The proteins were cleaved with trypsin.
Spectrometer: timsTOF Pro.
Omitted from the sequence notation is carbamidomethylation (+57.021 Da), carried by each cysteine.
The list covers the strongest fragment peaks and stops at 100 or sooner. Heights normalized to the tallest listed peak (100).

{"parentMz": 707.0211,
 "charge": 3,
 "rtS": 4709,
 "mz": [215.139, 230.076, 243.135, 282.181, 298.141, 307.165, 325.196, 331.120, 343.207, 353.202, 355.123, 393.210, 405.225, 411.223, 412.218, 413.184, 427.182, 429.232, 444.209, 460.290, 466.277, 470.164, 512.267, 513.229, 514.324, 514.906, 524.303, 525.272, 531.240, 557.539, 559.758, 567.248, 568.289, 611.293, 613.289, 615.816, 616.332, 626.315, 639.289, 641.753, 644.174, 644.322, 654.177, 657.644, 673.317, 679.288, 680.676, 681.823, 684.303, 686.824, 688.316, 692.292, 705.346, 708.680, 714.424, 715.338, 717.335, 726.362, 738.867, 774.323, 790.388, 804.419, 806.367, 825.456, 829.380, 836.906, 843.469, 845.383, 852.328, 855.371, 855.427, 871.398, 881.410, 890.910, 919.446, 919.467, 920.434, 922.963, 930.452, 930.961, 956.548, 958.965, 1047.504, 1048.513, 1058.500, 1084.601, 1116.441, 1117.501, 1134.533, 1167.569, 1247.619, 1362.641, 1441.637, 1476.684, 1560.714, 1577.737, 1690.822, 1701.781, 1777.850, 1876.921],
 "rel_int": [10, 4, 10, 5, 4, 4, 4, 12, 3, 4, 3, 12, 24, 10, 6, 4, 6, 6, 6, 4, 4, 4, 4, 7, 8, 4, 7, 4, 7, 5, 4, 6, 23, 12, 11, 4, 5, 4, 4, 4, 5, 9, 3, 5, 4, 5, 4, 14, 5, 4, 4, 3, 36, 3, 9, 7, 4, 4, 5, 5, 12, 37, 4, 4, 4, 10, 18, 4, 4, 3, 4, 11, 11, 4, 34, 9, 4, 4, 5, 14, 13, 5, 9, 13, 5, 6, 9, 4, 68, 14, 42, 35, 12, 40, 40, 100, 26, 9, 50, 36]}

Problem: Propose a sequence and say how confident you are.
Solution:
- EIVSITNDLSQDVHYVMR	high, 99%

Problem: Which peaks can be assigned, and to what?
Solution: a2 (215.139), internal-ND (230.076), b2 (243.135), y3 (405.225), b4-H2O (411.223), b4 (429.232), internal-ITND (444.209), b5-H2O (524.303), internal-HYVM (531.240), y4 (568.289), y16+++ (626.315), y11-NH3++ (673.317), y11++ (681.823), y5-NH3 (688.316), y5 (705.346), y6 (804.419), y14-H2O++ (836.906), y7 (919.446), y16-NH3++ (930.452), y8 (1047.504), y9-NH3 (1117.501), y9 (1134.533), y10 (1247.619), y11 (1362.641), y12 (1476.684), y13-NH3 (1560.714), y13 (1577.737), y14 (1690.822), y15 (1777.850), y16 (1876.921)